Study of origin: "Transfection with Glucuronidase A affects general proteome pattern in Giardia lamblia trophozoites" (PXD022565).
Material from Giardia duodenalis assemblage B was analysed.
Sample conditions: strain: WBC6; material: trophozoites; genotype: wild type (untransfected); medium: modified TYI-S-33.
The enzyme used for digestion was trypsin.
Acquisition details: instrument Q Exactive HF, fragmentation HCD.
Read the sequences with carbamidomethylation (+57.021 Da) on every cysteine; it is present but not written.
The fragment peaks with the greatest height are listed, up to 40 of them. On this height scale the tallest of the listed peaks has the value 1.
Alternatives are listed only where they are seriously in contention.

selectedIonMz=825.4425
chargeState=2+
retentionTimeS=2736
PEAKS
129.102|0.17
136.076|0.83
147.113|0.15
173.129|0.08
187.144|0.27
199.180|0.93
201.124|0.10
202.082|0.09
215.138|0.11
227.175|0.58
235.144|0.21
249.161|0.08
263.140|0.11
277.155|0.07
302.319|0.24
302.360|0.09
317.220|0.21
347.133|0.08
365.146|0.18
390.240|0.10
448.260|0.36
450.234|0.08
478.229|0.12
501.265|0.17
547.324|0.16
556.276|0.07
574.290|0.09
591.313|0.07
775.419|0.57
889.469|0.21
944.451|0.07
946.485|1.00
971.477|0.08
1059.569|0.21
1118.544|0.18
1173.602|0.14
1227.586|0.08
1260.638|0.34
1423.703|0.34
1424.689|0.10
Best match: IIYSNIGNPMVMGLK
How sure: 99%
Modified residues: none; Elemental formula: C74H124N18O20S2; Theoretical neutral mass: 1648.8681 Da; Precursor mass error: +1.4 ppm; Matched intensity: 78%; Cleavages seen: 11 of 14; Protein's organism: Giardia duodenalis; Observed mass: 1648.870 Da; Order not fixed by the main ion series: P9-M10, G13-L14
Assigned peaks:
946.49	y9
199.18	a2
136.08	imm(Y)
227.18	b2
775.42	y7
448.26	y4
1423.70	y13
1260.64	y12
1059.57	y10
317.22	y3
889.47	y8
365.15	internal YSN
129.10	y1-H2O
547.32	y5
147.11	y1
1173.60	y11
478.23	internal IYSN
390.24	b3
574.29	b5-NH3
202.08	internal SN
249.16	internal IY-CO
347.13	internal YSN-H2O
591.31	b5
277.16	internal IY